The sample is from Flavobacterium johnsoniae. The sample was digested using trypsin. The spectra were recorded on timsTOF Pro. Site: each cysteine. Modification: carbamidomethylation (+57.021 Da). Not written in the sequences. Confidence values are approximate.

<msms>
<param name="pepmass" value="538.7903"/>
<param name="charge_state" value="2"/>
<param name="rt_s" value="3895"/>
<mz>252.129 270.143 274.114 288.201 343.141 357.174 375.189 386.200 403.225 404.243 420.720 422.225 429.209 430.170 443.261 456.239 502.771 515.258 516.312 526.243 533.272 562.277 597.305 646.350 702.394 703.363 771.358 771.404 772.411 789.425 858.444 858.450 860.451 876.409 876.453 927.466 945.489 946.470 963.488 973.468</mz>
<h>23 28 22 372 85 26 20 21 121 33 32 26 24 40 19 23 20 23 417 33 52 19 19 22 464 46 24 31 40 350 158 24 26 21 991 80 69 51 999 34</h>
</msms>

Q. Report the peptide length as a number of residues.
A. Residues: 9.

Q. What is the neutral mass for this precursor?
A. The expression (m/z − 1.00728) × 2 evaluates to 1075.566 Da.

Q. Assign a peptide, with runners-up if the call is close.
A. ISSSWLDIR (0.99)

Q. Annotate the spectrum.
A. b3-H2O at 270.143 | y2 at 288.201 | b4-H2O at 357.174 | b4 at 375.189 | y3-NH3 at 386.200 | y3 at 403.225 | y4 at 516.312 | y5 at 702.394 | b7-H2O at 771.358 | y6-H2O at 771.404 | y6 at 789.425 | y7-H2O at 858.450 | y7 at 876.453 | y8-H2O at 945.489 | y8-NH3 at 946.470 | y8 at 963.488

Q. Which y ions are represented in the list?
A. y2, y3, y4, y5, y6, y7 and y8.

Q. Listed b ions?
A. b4.

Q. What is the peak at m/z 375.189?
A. Ion b4 is the peak at m/z 375.189: the first 4 residues (ISSS), charge 1+.